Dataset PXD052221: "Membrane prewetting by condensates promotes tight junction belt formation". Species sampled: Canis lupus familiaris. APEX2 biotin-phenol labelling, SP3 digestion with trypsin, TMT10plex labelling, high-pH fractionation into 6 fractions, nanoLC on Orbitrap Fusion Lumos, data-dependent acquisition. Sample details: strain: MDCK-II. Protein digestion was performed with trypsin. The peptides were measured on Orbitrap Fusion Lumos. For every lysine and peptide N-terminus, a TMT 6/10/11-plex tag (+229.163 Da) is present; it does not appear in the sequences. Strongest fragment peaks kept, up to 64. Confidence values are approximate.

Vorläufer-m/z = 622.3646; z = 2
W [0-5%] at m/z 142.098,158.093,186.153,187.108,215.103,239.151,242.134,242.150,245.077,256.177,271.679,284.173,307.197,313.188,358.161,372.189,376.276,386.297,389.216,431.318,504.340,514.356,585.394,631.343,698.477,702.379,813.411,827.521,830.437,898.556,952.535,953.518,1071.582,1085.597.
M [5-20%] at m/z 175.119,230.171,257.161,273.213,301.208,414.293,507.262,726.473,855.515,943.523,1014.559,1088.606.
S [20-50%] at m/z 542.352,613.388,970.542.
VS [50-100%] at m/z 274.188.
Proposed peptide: ALQALEDVR, confident
Chemical formula: C51[13C]4H95N14[15N]O17
Monoisotopic mass: 1242.7135 Da
Precursor error: +0.9 ppm
Matched intensity: 87%
Source protein: Plectin (PLEC, A0A8I3N0L9)
Measured neutral mass: 1242.715 Da
Peak assignments:
ion	m/z
y1-NH3	158.09
y1	175.12
int. DV-CO	187.11
int. DV	215.10
cleaved tag	230.17
int. LQ	242.15
int. ED	245.08
y2-H2O	256.18
y2-NH3	257.16
a1	273.21
y2	274.19
b1	301.21
int. LQA	313.19
int. LED	358.16
y3-NH3	372.19
a2	386.30
y3	389.22
b2	414.29
a3	514.36
b3	542.35
a4	585.39
b4	613.39
y5	631.34
a5	698.48
y6	702.38
b5	726.47
y7-NH3	813.41
a6	827.52
y7	830.44
b6	855.52
y8	943.52
b7-H2O	952.54
b7-NH3	953.52
b7	970.54